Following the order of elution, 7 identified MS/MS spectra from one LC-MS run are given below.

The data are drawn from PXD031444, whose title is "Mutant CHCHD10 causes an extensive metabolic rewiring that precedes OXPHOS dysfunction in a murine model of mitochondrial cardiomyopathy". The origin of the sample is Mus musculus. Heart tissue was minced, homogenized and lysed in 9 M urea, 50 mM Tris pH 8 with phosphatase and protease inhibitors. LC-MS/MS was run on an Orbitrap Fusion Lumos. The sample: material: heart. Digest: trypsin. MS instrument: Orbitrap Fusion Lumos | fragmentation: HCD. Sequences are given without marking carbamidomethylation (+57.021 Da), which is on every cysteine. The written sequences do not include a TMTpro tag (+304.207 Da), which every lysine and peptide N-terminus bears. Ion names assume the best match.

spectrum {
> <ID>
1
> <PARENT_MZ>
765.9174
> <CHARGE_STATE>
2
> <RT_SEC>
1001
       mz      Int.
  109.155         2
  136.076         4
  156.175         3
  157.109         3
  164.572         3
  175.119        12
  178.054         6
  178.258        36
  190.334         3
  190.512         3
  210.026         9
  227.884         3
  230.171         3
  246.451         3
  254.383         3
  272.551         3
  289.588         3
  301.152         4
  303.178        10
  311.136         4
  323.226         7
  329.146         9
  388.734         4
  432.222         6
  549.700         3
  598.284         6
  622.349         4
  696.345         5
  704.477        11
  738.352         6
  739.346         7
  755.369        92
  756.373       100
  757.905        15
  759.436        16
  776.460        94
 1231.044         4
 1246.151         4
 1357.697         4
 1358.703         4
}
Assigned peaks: y1-H2O = 157.109, y1 = 175.119, y3 = 303.178, y4 = 432.222, y7 = 755.369, b4-NH3 = 759.436, b4 = 776.460
Best hit: RLSDPPEEAGR - probable
Mass error: +5.2 ppm | Explained intensity: 45% | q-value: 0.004

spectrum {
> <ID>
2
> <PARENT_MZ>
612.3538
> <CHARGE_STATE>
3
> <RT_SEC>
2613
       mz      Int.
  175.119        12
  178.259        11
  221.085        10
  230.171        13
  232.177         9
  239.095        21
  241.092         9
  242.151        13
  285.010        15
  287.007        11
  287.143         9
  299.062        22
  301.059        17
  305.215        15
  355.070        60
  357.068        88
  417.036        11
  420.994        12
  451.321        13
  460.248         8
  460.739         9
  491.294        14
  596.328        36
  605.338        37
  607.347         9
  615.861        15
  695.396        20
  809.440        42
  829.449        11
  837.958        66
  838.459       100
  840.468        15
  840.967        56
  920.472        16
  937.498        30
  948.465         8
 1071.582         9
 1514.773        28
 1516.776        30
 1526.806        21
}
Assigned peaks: intact tag = 305.215, y1 = 451.321, b1 = 491.294, b2 = 605.338, y9-NH3^2+ = 607.347, y9^2+ = 615.861
Best hit: WNPPLRDGGSK - probable
Mass error: +2.7 ppm | Explained intensity: 11% | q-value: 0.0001

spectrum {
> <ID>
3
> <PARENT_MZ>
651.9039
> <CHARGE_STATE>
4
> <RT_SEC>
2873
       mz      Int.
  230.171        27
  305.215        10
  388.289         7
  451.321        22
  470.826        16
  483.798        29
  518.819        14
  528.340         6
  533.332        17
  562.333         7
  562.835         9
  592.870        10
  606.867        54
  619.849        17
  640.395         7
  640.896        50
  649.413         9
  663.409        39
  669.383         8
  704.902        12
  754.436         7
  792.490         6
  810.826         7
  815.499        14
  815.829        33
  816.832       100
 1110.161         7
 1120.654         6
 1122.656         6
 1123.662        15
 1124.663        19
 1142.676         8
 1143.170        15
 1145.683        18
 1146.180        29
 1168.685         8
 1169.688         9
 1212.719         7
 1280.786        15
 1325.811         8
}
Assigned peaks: intact tag = 305.215, y1 = 451.321, b4^2+ = 518.819, b5^2+ = 562.333, b5^2+ isotope = 562.835, b6^2+ = 619.849, b7^2+ = 669.383, b8^2+ = 704.902, b9^2+ = 754.436, b5 = 1123.662, b5 isotope = 1124.663
Best hit: KSPDSDVAVTLKK - probable
Mass error: -5.3 ppm | Explained intensity: 20% | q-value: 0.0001

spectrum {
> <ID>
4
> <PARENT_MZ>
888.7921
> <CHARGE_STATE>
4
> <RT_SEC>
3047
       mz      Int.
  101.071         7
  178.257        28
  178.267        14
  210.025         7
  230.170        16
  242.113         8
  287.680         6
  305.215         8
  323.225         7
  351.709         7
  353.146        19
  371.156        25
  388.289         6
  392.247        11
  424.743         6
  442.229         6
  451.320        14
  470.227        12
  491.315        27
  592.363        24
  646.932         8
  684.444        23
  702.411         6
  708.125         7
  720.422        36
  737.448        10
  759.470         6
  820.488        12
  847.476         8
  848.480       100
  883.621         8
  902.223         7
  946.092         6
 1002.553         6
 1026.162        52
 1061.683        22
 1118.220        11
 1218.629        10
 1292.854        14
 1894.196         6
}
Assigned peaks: Imm-Q = 101.071, PGS internal = 242.113, intact tag = 305.215, PGSE internal = 371.156, b1 = 392.247, y1 = 451.320, PGSEV internal = 470.227, b2 = 491.315, b3 = 592.363, y6^2+ = 646.932, y10^3+ = 684.444, b4-H2O = 702.411, y11^3+ = 708.125, b4 = 720.422, PQKT internal = 759.470, a5 = 820.488, b5 = 848.480, y2 = 883.621, y17^3+ = 902.223, b7 = 1002.553, y10^2+ = 1026.162, y11^2+ = 1061.683, y12^2+ = 1118.220, b9 = 1218.629, y6 = 1292.854
Best hit: SVTQQPGSEVIAPQKTPAQLKK - confident
Mass error: +5.6 ppm | Explained intensity: 75% | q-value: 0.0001

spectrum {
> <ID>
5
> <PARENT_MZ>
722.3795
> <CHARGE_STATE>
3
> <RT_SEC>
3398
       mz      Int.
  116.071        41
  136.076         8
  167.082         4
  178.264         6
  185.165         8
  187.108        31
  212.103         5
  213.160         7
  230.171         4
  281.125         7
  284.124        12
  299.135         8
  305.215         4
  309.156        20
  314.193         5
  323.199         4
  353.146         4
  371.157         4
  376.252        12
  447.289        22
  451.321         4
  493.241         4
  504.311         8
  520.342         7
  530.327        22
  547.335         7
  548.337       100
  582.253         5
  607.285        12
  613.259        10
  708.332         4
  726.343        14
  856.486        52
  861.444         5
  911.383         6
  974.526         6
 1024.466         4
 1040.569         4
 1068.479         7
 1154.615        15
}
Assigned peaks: y1 = 116.071, LV-CO internal = 185.165, y2 = 187.108, PN internal = 212.103, LV internal = 213.160, NPS-H2O internal = 281.125, PAD internal = 284.124, NPS internal = 299.135, intact tag = 305.215, PPN internal = 309.156, PADS internal = 371.157, b1 = 376.252, b2 = 447.289, PPNPS internal = 493.241, a3 = 520.342, b3-H2O = 530.327, b3 = 548.337, PSNPAD internal = 582.253, PPNPSN internal = 607.285, b6 = 856.486, b8 = 1040.569, b9 = 1154.615
Best hit: AATPPNPSNPADSAGNLVAP - probable
Mass error: +3.8 ppm | Explained intensity: 79% | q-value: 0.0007

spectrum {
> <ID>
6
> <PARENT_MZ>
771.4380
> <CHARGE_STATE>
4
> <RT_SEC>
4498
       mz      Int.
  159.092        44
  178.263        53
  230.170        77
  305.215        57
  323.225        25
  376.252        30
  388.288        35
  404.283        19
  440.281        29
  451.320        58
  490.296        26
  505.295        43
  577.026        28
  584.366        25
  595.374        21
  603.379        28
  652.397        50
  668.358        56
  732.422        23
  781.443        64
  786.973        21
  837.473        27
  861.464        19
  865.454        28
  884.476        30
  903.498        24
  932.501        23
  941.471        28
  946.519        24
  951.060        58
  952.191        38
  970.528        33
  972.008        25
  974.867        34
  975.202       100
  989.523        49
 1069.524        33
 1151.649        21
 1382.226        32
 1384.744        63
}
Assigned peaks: intact tag = 305.215, b1 = 376.252, y1 = 451.320, b2 = 505.295, y10^3+ = 577.026, y8^2+ = 584.366, b3 = 668.358, b4 = 781.443, b5 = 941.471, y12^2+ = 951.060, b6 = 1069.524, y15^2+ = 1151.649
Best hit: AEYLCQIGDKEGALTAFRK - confident
Mass error: +4.1 ppm | Explained intensity: 33% | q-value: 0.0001

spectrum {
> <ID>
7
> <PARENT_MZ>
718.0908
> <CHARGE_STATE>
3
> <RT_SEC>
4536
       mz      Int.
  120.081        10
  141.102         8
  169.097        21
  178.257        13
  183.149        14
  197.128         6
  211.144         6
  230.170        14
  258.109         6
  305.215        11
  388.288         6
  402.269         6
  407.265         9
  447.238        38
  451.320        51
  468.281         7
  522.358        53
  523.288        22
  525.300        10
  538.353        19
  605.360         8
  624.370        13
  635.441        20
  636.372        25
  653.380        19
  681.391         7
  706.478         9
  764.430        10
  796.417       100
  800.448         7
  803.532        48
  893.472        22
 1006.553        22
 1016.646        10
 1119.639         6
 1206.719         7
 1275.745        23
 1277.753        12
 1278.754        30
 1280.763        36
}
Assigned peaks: PA-CO internal = 141.102, PA internal = 169.097, PI-CO internal = 183.149, PI internal = 211.144, intact tag = 305.215, y5^2+ = 402.269, y1 = 451.320, b1 = 468.281, y2 = 522.358, b2 = 525.300, b3 = 624.370, y3 = 635.441, b4 = 681.391, y4 = 706.478, b5 = 796.417, y5 = 803.532, b6 = 893.472, b7 = 1006.553, b8 = 1119.639
Best hit: YGVGDPILTEPAIAK - confident
Mass error: +3.2 ppm | Explained intensity: 57% | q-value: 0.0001
Probable second peptide in the scan: SMIQEVDEDFDSK, 3+, precursor 717.70. Ions: b2 = 523.288, y2 = 538.353, b3 = 636.372, y3 = 653.380, b4 = 764.430, y4 = 800.448